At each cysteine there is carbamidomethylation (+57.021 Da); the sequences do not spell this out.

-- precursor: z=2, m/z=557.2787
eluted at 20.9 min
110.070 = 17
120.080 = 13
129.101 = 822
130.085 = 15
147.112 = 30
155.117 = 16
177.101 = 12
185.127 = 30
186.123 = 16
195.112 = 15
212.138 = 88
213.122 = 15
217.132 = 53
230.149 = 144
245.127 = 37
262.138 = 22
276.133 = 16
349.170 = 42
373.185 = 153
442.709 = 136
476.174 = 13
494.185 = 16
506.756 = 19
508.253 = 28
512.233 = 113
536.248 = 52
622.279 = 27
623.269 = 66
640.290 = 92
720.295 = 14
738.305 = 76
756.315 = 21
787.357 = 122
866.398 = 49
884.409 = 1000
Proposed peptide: TKPFQYSDK
Match confidence: high, 99%
Competing matches: none found
Modifications: none
Chemical formula: C51H76N12O16
Monoisotopic mass: 1112.5502 Da
Error: -6.6 ppm
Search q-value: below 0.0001
From protein: DUF4258 domain-containing protein (Fjoh_2910, A5FFS9)
Observed mass: 1112.543 Da
Order not fixed by the main ion series: none
Peak labels: 884.409 [y7+], 129.101 [y1-H2O+], 373.185 [int PFQ], 230.149 [b2+], 442.709 [y7++], 787.357 [y6+], 512.233 [y4+], 640.290 [y5+], 212.138 [b2-H2O+], 738.305 [int PFQYSD], 623.269 [y5-NH3+], 217.132 [int PF-CO], 536.248 [int PFQY], 866.398 [y7-H2O+], 349.170 [y3+], 245.127 [int PF], 147.112 [y1+], 622.279 [y5-H2O+], 262.138 [y2+], 506.756 [y8++], 494.185 [int QYSD], 276.133 [int FQ], 130.085 [y1-NH3+], 213.122 [b2-NH3+], 120.080 [Imm-F]

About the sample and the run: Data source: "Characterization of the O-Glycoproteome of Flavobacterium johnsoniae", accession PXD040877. Source species: Flavobacterium johnsoniae UW101. The sample: strain: UW101; material: soluble fraction; extract: SDS-PAGE gel bands, trypsin digest. Protease: trypsin. Analysis was carried out on Orbitrap Fusion Lumos.